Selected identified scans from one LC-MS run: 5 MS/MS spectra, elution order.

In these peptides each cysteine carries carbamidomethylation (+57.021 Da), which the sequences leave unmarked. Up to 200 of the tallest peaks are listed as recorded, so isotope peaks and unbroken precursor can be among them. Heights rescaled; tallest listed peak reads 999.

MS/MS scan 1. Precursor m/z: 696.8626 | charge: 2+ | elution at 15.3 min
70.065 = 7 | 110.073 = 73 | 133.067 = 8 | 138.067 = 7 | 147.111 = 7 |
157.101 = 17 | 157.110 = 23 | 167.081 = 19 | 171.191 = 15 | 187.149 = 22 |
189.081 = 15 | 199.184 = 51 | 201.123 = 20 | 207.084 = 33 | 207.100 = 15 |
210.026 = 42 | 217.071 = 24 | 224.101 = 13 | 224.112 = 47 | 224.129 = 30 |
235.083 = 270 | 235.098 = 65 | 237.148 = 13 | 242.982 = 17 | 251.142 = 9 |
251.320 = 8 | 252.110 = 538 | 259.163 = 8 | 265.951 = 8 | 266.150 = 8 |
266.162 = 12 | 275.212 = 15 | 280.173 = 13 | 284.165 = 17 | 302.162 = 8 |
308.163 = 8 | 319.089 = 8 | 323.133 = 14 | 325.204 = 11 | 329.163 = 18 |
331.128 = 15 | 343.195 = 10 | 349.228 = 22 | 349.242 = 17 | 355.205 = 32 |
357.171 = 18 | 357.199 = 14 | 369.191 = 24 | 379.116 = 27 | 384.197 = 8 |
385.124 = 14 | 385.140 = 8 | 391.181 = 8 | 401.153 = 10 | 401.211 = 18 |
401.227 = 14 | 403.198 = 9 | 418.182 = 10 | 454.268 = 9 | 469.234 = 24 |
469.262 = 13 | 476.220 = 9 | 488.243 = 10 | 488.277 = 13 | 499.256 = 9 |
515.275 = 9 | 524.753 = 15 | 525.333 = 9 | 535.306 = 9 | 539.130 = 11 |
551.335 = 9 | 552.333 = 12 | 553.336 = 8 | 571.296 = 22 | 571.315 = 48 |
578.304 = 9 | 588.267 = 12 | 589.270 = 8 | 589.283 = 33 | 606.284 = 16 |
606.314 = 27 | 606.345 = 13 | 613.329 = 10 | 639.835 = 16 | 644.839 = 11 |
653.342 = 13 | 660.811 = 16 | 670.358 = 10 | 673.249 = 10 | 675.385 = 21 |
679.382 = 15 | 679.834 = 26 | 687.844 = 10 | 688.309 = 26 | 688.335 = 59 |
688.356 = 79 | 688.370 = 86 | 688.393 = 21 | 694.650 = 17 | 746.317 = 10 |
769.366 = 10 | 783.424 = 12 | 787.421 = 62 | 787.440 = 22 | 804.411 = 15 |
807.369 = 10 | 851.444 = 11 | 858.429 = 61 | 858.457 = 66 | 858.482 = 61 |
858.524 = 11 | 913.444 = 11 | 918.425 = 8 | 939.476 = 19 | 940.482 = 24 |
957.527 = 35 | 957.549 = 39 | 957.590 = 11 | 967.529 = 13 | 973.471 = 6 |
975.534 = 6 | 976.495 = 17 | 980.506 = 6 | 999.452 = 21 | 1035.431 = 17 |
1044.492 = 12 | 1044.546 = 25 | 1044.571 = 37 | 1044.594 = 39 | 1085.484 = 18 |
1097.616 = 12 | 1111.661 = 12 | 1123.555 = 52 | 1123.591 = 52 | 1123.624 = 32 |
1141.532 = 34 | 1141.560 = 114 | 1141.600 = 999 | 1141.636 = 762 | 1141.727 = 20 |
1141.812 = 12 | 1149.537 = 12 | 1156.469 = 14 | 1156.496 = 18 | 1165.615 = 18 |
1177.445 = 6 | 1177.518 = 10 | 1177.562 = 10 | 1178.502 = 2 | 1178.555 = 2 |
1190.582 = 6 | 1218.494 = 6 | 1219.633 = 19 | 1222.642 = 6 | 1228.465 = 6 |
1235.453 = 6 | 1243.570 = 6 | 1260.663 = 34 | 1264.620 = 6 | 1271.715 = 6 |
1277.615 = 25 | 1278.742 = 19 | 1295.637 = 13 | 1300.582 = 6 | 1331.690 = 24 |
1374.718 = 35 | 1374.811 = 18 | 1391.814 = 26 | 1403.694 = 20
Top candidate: NHPSVAVVTSPER
How sure: confident, 99%
Chemical formula: C59H97N19O20 | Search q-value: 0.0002 | Precursor neutral mass: 1391.711 Da
Labelled peaks:
immonium P: 70.065
immonium H: 110.073
int(VT): 201.123
a2: 224.112
b2-NH3: 235.083
b2: 252.110
y3: 401.211
b4-H2O: 418.182
y4: 488.243
y11++: 571.315
a6: 578.304
y5: 589.283
b6: 606.284
y12++: 639.835
y6-H2O: 670.358
precursor-H2O++: 687.844
b7-NH3: 688.335
y6: 688.356
b8-NH3: 787.421
y7: 787.440
y8: 858.457
y9: 957.527
y10: 1044.571
y11-H2O: 1123.624
y11: 1141.636
y12-H2O: 1260.663

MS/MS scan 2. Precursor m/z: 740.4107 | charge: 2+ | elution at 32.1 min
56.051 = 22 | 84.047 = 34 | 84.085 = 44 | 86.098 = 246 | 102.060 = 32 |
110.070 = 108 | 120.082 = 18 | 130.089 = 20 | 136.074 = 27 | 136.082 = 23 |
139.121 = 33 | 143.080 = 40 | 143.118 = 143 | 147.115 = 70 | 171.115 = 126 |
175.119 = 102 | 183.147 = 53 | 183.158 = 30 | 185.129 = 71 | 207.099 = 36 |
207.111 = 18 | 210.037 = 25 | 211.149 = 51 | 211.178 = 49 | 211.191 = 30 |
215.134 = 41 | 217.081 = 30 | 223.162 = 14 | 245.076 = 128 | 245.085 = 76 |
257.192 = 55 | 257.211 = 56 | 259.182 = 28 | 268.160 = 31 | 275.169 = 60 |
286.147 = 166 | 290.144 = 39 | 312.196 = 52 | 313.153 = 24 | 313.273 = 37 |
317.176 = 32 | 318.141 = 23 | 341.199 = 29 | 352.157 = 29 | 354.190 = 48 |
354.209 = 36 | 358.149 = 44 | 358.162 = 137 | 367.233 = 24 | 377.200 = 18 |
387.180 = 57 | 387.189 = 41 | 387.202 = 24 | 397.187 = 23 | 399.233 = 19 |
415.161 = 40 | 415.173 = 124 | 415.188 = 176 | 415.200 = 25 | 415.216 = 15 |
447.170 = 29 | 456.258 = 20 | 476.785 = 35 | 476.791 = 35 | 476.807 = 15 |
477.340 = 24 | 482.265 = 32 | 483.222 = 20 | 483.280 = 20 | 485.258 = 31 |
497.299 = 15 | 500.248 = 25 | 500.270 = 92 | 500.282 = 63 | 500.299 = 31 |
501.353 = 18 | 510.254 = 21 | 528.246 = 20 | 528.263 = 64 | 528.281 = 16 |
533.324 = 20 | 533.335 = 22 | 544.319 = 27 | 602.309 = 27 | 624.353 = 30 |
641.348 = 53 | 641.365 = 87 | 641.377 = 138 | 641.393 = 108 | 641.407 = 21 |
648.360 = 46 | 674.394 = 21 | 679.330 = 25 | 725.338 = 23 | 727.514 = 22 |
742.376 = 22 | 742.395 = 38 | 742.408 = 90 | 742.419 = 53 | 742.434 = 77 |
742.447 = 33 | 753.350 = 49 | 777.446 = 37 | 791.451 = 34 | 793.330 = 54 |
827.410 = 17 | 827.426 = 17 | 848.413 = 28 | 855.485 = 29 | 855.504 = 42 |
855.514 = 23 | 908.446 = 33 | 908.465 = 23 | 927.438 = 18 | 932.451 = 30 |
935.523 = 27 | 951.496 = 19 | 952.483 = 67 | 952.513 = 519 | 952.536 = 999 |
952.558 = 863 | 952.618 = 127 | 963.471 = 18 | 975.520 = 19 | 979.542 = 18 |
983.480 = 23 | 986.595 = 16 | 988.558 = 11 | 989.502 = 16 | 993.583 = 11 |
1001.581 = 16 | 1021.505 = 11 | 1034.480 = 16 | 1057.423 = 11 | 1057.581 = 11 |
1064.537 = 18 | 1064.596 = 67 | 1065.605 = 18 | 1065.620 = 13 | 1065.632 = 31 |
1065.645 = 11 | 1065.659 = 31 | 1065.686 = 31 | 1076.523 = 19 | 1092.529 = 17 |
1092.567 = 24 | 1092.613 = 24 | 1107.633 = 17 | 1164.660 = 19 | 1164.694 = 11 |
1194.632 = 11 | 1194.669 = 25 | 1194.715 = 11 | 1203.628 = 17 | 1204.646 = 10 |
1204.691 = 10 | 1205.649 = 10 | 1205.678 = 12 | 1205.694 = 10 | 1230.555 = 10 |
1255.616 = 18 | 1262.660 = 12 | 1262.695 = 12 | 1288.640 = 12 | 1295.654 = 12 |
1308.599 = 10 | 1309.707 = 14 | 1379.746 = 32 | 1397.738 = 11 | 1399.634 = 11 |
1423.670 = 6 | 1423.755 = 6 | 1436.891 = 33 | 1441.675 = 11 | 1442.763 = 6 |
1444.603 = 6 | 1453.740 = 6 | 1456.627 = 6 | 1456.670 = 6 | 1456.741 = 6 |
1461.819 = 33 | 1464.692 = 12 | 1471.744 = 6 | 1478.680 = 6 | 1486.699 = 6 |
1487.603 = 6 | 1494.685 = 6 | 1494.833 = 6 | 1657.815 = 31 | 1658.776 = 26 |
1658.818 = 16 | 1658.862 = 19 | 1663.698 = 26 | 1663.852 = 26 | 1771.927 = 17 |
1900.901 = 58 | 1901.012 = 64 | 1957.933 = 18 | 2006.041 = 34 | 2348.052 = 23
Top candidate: GLDELPITPAQVAR
How sure: confident, 99%
Chemical formula: C65H110N18O21 | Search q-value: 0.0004 | Precursor neutral mass: 1478.807 Da
Labelled peaks:
immonium L/I: 86.098
a2: 143.118
b2: 171.115
y1: 175.119
int(LDE): 358.162
a4: 387.189
b4: 415.188
y4-NH3: 456.258
y9++: 476.785
a5: 500.270
b5-H2O: 510.254
b5: 528.263
y10++: 533.324
y5: 544.319
y6-NH3: 624.353
y6: 641.377
y7: 742.419
y8: 855.504
y9-NH3: 935.523
y9: 952.558
y10: 1065.632
y11: 1194.669
y12: 1309.707

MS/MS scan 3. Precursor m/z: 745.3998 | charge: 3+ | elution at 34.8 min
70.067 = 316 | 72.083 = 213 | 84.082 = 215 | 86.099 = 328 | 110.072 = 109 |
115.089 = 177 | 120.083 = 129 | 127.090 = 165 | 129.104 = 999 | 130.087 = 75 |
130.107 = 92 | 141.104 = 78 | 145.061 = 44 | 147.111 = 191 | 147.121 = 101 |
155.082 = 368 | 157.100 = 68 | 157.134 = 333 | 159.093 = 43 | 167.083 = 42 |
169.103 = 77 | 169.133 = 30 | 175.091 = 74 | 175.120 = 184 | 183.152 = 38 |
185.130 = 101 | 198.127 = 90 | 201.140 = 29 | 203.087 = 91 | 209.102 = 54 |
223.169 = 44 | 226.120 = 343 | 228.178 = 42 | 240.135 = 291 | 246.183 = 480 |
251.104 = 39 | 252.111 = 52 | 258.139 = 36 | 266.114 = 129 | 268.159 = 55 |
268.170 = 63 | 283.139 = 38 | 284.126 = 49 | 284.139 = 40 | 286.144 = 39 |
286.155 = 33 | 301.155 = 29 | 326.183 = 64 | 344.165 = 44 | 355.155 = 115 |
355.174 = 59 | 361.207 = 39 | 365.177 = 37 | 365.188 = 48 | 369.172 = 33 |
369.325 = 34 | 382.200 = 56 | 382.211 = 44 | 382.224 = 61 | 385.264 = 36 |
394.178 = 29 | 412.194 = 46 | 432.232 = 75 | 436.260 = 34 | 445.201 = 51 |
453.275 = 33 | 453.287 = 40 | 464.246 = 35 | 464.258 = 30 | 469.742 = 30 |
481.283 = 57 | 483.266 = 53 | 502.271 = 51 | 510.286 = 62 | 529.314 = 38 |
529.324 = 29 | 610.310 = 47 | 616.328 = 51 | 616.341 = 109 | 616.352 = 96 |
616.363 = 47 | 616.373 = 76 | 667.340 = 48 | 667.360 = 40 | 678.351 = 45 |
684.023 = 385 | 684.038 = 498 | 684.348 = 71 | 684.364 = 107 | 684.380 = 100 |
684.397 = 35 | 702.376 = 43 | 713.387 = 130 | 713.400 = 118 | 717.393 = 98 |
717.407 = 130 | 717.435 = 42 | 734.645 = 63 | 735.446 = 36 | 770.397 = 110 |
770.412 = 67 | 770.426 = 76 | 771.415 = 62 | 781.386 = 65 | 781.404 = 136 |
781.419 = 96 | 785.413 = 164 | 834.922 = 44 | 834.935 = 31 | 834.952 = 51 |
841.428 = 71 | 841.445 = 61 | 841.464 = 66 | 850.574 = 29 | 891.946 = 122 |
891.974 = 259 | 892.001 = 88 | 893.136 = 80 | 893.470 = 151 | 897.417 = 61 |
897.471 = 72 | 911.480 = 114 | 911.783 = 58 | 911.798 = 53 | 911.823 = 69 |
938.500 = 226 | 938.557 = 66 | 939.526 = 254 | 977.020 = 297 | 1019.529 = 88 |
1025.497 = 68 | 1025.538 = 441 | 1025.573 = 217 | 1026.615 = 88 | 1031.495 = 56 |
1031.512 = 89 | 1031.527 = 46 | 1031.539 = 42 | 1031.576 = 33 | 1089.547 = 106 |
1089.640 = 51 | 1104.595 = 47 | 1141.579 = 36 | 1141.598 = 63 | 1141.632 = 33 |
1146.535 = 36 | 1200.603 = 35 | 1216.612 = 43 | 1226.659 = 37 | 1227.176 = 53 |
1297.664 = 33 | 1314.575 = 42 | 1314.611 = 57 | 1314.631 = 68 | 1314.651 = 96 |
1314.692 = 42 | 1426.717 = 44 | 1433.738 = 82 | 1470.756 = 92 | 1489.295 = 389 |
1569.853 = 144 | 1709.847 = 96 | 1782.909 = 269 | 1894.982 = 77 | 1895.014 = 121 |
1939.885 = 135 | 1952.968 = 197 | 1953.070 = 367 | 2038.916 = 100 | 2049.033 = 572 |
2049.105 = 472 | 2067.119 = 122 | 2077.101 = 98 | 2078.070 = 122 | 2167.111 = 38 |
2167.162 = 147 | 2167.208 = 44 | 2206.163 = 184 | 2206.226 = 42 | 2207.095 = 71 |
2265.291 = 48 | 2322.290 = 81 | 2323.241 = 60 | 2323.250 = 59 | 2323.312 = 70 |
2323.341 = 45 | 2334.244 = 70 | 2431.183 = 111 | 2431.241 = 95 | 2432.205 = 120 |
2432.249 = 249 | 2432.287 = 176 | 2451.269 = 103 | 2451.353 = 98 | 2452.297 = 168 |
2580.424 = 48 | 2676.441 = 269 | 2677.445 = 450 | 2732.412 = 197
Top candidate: AIPGLNVVRPADANETAIAWR
How sure: confident, 99%
Chemical formula: C99H160N30O29 | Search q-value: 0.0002 | Precursor neutral mass: 2233.178 Da
Labelled peaks:
immonium P: 70.067
immonium V: 72.083
immonium L/I: 86.099
a2: 157.134
immonium W: 159.093
y1: 175.120
b2: 185.130
int(PAD): 284.126
int(PGLN): 382.211
y3: 432.232
y5: 616.352
y19+++: 684.038
y6: 717.407
y14++: 785.413
y15++: 834.952
y16++: 891.974
b18-NH3++: 893.470
y18++: 977.020
y19++: 1025.538
y9: 1031.512
y10: 1146.535
y12: 1314.651
y13: 1470.756
y16: 1782.909
y18: 1953.070

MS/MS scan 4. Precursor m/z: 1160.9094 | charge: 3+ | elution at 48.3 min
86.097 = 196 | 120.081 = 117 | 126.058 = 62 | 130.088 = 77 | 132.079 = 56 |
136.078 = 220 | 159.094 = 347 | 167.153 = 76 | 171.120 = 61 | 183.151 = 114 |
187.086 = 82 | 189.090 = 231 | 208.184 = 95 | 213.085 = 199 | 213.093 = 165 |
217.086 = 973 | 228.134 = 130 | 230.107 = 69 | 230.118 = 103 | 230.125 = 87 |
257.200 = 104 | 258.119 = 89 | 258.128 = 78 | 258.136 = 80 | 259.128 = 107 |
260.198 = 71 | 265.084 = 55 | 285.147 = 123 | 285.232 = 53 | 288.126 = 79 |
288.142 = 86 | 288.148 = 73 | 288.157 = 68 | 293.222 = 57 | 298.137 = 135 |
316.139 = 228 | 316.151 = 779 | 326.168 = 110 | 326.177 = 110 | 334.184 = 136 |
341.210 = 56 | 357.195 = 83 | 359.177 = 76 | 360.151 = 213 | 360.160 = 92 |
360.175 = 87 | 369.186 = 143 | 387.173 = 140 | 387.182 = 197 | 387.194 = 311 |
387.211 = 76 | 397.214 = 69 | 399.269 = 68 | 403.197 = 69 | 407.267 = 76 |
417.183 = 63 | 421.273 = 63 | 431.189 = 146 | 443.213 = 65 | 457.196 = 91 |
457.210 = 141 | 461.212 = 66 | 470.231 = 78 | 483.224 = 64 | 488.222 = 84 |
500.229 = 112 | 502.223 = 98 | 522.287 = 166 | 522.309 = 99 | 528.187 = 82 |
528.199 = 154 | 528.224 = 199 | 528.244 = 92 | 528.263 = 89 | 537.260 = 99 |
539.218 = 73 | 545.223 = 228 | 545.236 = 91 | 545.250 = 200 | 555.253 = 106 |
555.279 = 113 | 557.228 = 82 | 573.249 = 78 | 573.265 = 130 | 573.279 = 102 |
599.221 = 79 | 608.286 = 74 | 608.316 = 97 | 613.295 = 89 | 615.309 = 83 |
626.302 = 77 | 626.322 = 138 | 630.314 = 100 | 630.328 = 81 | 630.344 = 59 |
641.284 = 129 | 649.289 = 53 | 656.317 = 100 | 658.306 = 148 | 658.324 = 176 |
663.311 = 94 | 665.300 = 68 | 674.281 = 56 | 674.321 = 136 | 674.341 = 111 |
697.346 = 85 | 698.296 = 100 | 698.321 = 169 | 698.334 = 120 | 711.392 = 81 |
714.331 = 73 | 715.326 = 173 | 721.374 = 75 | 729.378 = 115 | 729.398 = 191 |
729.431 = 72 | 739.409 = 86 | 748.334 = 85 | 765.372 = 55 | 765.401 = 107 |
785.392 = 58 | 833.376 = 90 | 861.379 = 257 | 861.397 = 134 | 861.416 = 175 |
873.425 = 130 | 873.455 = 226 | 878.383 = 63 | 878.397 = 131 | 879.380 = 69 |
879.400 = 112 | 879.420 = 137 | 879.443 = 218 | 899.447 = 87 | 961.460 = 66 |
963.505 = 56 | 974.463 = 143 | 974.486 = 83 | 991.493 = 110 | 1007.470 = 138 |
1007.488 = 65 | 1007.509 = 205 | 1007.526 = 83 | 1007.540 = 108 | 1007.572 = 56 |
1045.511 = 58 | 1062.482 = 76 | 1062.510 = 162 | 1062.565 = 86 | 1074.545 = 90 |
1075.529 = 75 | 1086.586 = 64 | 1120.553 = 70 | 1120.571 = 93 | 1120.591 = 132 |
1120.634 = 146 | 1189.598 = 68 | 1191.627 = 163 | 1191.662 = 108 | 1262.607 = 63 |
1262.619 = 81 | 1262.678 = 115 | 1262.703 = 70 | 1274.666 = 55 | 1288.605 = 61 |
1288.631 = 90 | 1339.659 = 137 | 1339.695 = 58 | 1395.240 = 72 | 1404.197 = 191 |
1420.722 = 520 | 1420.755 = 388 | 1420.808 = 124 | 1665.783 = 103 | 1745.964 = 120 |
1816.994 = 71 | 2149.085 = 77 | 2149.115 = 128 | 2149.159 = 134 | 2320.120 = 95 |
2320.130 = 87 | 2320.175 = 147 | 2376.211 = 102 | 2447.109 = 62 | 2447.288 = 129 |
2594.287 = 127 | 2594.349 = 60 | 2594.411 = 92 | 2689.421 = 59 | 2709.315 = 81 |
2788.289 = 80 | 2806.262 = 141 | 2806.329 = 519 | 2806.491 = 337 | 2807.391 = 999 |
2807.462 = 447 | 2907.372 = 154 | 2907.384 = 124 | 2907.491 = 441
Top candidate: SEVAWTPDFANLGYLAPLDGTAALKNQDDFLK
How sure: fairly confident, 90%
Chemical formula: C159H238N38O50 | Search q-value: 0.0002 | Precursor neutral mass: 3479.706 Da
Labelled peaks:
immonium L/I: 86.097
immonium F: 120.081
y1-NH3: 130.088
immonium Y: 136.078
immonium W: 159.094
a2: 189.090
b2: 217.086
y2: 260.198
a3: 288.157
b3-H2O: 298.137
b3: 316.151
int(PLD): 326.168
b4: 387.182
y3: 407.267
int(PDFA): 431.189
y4: 522.287
int(PDFAN): 545.236
b5-H2O: 555.253
int(PLDGTA): 555.279
b5: 573.265
b6: 674.321
y6-NH3: 748.334
y6: 765.372
y7-H2O: 861.416
y16++: 873.455
y7: 879.420
y8: 1007.509
y9: 1120.591
y10: 1191.627
y11: 1262.678
y26++: 1404.197
y13: 1420.755
y26: 2807.391

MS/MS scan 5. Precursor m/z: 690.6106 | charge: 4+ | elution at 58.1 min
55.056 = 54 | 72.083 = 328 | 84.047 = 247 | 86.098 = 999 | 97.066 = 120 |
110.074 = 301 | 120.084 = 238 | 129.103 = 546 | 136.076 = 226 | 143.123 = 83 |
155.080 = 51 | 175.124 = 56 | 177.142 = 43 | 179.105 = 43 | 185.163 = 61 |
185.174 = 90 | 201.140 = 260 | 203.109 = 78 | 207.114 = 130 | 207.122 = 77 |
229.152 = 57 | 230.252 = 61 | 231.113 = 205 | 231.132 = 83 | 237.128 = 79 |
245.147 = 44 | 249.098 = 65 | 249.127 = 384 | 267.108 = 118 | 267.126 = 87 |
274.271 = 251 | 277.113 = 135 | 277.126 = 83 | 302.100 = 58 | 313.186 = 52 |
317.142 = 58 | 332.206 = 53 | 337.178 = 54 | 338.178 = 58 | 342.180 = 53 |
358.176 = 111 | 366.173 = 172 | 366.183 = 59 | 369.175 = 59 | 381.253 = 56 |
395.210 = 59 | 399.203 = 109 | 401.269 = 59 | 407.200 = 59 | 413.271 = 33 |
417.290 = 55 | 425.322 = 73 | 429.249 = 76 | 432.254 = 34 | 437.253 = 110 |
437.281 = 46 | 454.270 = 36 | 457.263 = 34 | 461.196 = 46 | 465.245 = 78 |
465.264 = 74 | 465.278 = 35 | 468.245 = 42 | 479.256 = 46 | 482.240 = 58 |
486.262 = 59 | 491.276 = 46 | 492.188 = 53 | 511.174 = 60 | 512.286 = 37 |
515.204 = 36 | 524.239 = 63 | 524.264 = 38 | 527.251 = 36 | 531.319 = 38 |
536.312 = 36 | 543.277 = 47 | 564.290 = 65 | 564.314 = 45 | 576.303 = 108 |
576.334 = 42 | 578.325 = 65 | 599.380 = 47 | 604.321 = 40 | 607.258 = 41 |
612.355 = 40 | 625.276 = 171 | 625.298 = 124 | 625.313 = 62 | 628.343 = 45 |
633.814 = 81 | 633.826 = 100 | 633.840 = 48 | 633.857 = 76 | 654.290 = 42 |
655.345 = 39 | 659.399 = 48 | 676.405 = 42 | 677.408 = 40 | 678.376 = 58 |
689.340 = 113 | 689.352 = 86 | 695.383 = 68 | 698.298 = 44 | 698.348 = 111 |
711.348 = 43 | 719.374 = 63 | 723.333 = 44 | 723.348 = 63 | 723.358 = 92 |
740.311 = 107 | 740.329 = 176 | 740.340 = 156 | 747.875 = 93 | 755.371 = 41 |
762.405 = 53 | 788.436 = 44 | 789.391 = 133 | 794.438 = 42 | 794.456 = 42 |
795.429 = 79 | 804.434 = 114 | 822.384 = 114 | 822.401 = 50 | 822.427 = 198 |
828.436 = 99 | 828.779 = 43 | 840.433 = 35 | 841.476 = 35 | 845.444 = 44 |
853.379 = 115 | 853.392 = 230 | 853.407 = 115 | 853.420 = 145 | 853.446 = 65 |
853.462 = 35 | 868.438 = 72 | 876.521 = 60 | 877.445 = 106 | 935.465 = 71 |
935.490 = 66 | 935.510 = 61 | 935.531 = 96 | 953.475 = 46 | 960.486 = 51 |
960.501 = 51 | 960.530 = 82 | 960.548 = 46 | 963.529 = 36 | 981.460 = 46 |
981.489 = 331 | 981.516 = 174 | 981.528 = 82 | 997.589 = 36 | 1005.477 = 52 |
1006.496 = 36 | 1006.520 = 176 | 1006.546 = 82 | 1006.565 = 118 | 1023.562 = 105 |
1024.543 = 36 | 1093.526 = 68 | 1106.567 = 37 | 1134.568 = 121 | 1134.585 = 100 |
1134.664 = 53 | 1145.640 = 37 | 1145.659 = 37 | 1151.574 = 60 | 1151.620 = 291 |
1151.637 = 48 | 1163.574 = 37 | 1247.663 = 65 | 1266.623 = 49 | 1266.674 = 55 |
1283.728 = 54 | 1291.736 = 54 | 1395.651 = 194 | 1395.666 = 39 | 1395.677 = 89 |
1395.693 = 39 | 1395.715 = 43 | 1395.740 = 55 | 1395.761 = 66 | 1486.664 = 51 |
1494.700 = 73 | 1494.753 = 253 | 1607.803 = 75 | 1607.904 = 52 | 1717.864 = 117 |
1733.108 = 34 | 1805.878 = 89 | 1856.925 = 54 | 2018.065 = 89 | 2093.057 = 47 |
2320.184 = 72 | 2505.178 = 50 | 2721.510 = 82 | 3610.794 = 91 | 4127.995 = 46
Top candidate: EFVVEHVLAQLVEDGIKLDTEGYR
How sure: confident, 99%
Chemical formula: C124H195N31O40 | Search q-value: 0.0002 | Precursor neutral mass: 2758.413 Da
Labelled peaks:
immonium V: 72.083
immonium L/I: 86.098
immonium H: 110.074
immonium Y: 136.076
int(EH-H2O): 249.098
a2: 249.127
int(EH): 267.108
b2: 277.113
int(EDG): 302.100
int(LAQ): 313.186
y2: 338.178
b3-H2O: 358.176
int(VEH): 366.173
y3: 395.210
int(VVEH): 465.245
b8-H2O++: 468.245
int(EHVL): 479.256
y8-H2O++: 482.240
y4: 524.239
y10++: 576.303
y5: 625.298
y11-NH3++: 625.313
y11++: 633.814
y12++: 698.348
y19+++: 719.374
b6-H2O: 723.348
y6: 740.329
y13++: 747.875
y20+++: 762.405
y21+++: 795.429
b7-H2O: 822.427
y22+++: 828.436
b7: 840.433
y7: 853.407
y15++: 868.438
b8-H2O: 935.490
y17++: 960.501
y8: 981.489
b9-H2O: 1006.546
b9: 1024.543
y10-NH3: 1134.568
b10-H2O: 1134.585
y10: 1151.620
b11-H2O: 1247.663
y11: 1266.623
y12: 1395.677
y13: 1494.753
y14: 1607.803
y15-H2O: 1717.864

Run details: Organism(s): Streptomyces globisporus. Streptomyces isolates from the rhizosphere of wild medicinal plants are screened for novel bioactive compounds, with shotgun proteomics used to support discovery and characterization. Isolates were grown in ISP-4 broth for three days and their intracellular proteins were profiled. Mycelium sonicated in ammonium bicarbonate, TCA/acetone precipitation, DTT reduction, iodoacetamide alkylation, trypsin/LysC digestion; microflow C18 LC (90 min gradient) on a TripleTOF 5600, positive ESI, data-dependent acquisition. The sample: material: mycelium; setting: rhizosphere isolate of wild medicinal plants; medium: ISP-4 broth; time: 3 days growth; extract: intracellular proteins, tryptic digest. Protease for the digest: trypsin. Measurements were performed with TripleTOF 5600 as the instrument.